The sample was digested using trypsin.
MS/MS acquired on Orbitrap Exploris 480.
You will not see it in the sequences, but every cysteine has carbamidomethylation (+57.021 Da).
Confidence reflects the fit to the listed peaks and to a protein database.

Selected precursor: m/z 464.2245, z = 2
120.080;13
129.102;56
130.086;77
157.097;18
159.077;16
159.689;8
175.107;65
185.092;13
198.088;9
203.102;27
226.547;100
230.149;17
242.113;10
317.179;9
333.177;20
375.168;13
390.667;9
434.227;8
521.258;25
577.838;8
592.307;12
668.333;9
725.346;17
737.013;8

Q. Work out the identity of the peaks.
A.
F immonium	120.080
a2	175.107
b2-H2O	185.092
b2	203.102
b3-H2O	242.113
y3	333.177
y4	434.227
y5	521.258
y6	668.333
y7	725.346

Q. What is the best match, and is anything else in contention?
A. TTGFSTKAD
Estimated probability: 0.99

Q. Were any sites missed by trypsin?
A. The peptide has 1, after K7.

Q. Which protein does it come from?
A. Peptidase S8 (CBS1_04240, A0ABX5QRB4), residues 351 to 359.